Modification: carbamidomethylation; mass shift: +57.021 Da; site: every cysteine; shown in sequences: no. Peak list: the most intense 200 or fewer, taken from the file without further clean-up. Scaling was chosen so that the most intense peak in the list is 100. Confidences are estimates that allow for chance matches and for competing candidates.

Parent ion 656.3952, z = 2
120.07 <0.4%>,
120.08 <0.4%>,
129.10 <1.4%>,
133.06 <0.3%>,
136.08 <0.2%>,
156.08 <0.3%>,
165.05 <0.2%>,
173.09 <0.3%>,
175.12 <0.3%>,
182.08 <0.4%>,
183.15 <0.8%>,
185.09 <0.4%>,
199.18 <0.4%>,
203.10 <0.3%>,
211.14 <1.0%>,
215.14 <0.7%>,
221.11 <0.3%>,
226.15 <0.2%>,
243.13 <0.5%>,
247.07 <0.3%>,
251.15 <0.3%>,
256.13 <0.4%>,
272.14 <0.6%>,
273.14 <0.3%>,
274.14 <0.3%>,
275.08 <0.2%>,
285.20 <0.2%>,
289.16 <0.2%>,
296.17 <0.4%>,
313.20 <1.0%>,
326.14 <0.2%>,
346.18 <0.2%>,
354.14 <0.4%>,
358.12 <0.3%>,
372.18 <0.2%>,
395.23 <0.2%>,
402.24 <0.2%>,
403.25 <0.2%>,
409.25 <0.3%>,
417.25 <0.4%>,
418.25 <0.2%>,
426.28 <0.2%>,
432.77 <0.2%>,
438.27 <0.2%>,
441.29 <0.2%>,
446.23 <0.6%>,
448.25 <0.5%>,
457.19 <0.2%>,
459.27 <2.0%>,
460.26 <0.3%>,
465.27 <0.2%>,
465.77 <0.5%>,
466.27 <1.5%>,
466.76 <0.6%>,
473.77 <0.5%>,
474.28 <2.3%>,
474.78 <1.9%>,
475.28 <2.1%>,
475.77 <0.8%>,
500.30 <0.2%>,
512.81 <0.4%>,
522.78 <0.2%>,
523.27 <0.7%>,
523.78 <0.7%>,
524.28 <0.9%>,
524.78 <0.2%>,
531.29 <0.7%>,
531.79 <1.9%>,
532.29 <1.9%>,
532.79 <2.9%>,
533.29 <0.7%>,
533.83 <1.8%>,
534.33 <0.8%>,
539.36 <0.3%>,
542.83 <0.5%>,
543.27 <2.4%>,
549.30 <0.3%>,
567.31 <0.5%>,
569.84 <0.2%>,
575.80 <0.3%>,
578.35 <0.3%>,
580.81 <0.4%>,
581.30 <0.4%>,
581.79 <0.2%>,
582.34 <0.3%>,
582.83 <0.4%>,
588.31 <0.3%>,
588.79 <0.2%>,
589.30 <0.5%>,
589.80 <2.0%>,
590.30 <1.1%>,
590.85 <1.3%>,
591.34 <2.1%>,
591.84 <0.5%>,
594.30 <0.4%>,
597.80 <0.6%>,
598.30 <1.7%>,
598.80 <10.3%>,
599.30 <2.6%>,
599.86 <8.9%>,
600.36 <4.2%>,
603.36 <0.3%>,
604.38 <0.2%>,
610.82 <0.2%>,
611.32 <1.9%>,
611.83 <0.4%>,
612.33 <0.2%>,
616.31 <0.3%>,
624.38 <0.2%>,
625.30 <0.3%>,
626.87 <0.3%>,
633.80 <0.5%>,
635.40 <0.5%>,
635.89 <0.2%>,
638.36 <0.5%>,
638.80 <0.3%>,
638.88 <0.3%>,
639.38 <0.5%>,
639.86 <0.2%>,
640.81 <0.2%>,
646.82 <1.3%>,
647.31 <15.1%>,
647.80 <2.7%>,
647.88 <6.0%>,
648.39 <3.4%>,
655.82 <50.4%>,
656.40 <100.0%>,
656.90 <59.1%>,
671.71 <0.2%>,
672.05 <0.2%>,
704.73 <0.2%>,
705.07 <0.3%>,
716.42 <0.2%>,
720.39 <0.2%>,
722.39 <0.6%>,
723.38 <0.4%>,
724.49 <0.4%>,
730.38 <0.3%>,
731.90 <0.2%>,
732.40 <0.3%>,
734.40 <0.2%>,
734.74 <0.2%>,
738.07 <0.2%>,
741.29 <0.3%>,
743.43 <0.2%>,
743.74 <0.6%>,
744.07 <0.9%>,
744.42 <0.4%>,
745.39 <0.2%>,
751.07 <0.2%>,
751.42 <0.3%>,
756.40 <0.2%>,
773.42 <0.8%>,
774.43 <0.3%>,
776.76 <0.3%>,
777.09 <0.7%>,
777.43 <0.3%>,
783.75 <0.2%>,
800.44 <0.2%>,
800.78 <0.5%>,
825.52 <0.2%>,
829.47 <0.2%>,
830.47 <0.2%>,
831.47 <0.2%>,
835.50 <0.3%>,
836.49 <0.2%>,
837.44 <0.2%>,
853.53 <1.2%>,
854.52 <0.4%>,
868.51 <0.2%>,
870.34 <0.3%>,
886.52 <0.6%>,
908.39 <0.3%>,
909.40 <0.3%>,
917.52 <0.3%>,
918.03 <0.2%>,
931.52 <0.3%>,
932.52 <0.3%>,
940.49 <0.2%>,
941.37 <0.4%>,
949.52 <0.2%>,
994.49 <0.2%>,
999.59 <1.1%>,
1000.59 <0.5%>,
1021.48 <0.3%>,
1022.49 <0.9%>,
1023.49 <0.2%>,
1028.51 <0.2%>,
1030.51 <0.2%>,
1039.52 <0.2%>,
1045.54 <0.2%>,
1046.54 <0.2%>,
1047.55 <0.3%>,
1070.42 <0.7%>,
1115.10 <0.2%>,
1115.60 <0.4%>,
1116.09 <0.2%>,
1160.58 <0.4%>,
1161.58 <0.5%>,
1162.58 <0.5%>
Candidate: VGRLIGKEGRNL (prob. 99%)
Elemental formula: C56H102N20O16
Bonds covered: 10 of 11
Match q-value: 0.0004
Neutral mass: 1310.776 Da
Residues whose order the peaks leave open: V1-G2
Marked peaks: 656.40 precursor++, 656.90 precursor++ iso1, 647.88 precursor-NH3++, 459.27 y4+, 533.83 b10++, 129.10 a2+, 590.85 b11++, 853.53 b8+, 999.59 y9+, 313.20 b3+, 534.33 b10++ iso1, 773.42 y7+, 886.52 y8+, 1000.59 y9+ iso1, 724.49 b7+, 296.17 b3-NH3+, 582.34 b11-NH3++, 539.36 b5+, 409.25 b4-NH3+, 588.31 y5+, 774.43 y7+ iso1, 835.50 b8-H2O+, 578.35 y10++, 756.40 y7-NH3+, 569.84 y10-NH3++, 716.42 y6+, 426.28 b4+, 868.51 y8-H2O+, 402.24 y3+, 500.30 y9++, 285.20 a3+

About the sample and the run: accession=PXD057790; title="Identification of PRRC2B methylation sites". The sample material stems from Homo sapiens. Sample details: strain: HEK 293T; extract: chymotrypsin digest. The proteins had been digested by chymotrypsin. Data were collected with HCD fragmentation on Q Exactive.